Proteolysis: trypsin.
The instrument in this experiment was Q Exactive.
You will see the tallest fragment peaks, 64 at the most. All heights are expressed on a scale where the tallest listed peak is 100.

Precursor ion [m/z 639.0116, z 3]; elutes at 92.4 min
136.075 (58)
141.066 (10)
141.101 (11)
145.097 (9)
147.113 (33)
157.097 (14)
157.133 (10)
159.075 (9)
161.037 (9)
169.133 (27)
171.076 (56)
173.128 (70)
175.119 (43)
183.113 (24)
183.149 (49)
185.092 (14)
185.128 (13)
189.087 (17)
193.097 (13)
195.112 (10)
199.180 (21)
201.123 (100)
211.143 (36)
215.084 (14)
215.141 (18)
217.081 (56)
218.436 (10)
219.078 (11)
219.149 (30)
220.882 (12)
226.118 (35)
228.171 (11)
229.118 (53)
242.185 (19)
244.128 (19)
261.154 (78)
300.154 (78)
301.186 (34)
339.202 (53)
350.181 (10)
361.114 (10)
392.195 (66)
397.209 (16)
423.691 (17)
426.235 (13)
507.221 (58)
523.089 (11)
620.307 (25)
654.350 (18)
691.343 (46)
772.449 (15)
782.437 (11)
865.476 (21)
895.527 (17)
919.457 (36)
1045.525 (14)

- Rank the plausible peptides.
  TDIKPLQSLDLALDMNK, 0.99

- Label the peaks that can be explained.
  m/z 147.11: y1
m/z 261.15: y2
m/z 392.20: y3
m/z 507.22: y4
m/z 620.31: y5
m/z 691.34: y6
m/z 919.46: y8
m/z 217.08: b2
m/z 244.13: y2-NH3
m/z 865.48: b8-H2O
m/z 189.09: a2
m/z 300.15: internal-DLA
m/z 339.20: internal-PLQ
m/z 361.11: internal-DMN
m/z 426.24: internal-PLQS

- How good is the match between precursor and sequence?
  That is an error of -0.1 ppm, since the calculated m/z is 639.0117.